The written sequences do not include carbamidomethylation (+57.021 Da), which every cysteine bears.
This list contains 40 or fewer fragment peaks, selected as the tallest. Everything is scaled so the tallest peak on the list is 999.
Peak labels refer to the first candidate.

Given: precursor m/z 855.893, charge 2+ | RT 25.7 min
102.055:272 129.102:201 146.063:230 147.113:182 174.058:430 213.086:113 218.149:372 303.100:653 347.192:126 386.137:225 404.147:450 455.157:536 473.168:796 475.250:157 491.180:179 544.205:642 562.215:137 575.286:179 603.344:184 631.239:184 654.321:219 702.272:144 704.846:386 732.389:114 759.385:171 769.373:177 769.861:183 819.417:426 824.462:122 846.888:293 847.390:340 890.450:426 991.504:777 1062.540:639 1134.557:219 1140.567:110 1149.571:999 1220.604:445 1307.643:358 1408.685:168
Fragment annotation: Imm-E at 102.06, y1-H2O at 129.10, a1 at 146.06, y1 at 147.11, b1 at 174.06, y2 at 218.15, b2 at 303.10, y3 at 347.19, b3-H2O at 386.14, b3 at 404.15, b4-H2O at 473.17, y4 at 475.25, b4 at 491.18, b5-H2O at 544.21, b5 at 562.22, y11++ at 575.29, y5 at 603.34, b6-H2O at 631.24, y13++ at 654.32, b7-H2O at 702.27, y14++ at 704.85, y6 at 732.39, y15++ at 769.37, y7 at 819.42, precursor-H2O++ at 846.89, precursor-NH3++ at 847.39, y8 at 890.45, y9 at 991.50, y10 at 1062.54, y11 at 1149.57, y12 at 1220.60, y13 at 1307.64, y14 at 1408.69
Call: [+42.0106]-METSASATASEKQEAK 99%
Mods: acetylation on the N-terminus
Elemental formula: C68H115N19O30S
Intensity explained: 89%
Order not shown by the fragments: none

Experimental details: Organism(s): Homo sapiens. Experimental condition: extract: whole proteome; method: triplex SILAC (light/medium/heavy), basic reversed-phase fractionation, Q Exactive; silac mix: light lenalidomide 1 uM, medium lenalidomide 10 uM, heavy DMSO; fraction: 06. Digestion enzyme: trypsin. Spectra were acquired by HCD fragmentation.